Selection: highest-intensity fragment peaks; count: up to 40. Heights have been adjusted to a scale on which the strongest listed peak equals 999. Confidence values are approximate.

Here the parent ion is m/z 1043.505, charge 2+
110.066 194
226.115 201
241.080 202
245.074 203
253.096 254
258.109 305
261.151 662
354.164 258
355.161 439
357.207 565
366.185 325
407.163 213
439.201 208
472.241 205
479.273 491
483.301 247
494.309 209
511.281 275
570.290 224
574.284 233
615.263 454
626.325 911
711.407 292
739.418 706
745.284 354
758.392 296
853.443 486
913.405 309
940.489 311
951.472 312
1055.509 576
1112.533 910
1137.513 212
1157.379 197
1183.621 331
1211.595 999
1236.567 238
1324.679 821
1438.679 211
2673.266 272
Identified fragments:
  913.405 y16^2
  626.325 b5
  739.418 b6
  853.443 b7
  940.489 b8
  1055.509 b9
  1112.533 b10
  1211.595 b11
  1324.679 b12
  745.284 y6-17
  245.074 internal DE
  258.109 internal EQ
Candidates:
* FILHDINSDGVLDEQELE (90%)
Molecular formula: C91H140N22O34; Calculated mass: 2084.9902 Da; Bonds covered: 9 of 17; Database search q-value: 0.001; Protein match: Nucleobindin-1 (NUCB1, Q02818); Taxon: Homo sapiens

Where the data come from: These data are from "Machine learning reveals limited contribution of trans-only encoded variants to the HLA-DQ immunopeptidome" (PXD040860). The sample originates from Homo sapiens. Sample conditions: run type: fraction series; strain: IHW09093; material: HLA-homozygous B lymphoblastoid cells; medium: RPMI with 15% fetal bovine serum and sodium pyruvate; extract: HLA-DQ-bound peptides (SPVL3 antibody affinity eluate); fraction: RP-HPLC fraction 23. Protease digestion: not performed. Run on TripleTOF 5600.